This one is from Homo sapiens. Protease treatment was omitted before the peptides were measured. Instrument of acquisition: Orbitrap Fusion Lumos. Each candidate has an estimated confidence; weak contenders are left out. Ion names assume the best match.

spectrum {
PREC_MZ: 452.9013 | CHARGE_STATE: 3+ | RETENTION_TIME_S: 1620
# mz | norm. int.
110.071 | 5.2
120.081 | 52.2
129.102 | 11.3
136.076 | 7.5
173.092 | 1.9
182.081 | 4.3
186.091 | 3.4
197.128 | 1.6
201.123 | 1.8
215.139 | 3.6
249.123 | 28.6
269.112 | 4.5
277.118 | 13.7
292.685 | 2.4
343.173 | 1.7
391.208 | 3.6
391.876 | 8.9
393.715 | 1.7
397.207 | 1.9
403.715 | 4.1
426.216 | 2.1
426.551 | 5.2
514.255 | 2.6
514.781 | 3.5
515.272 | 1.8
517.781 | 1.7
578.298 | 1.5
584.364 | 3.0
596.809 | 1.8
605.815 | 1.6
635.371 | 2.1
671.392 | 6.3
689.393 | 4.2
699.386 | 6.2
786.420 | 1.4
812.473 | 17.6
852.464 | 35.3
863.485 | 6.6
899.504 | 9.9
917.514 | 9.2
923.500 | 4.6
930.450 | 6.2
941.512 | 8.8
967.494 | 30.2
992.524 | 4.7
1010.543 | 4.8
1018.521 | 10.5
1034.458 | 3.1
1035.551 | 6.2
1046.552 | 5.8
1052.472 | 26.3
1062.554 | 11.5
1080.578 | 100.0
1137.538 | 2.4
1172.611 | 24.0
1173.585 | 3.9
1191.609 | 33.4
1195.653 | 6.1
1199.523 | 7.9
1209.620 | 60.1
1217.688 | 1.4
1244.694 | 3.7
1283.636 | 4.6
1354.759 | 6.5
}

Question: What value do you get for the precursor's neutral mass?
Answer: The neutral mass is 1355.682 Da, from (m/z − 1.00728) × 3.

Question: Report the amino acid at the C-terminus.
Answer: That is tyrosine (Y).

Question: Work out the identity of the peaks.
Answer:
  120.081 imm(F)
  136.076 imm(Y)
  182.081 y(1)
  249.123 a(2)
  269.112 y(2)
  277.118 b(2)
  397.207 y(3)
  852.464 y(7)
  967.494 y(8)
  1080.578 y(9)
  1191.609 y(10)-18
  1209.620 y(10)

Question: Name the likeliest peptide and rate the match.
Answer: FEIDGRKNKSY - 0.99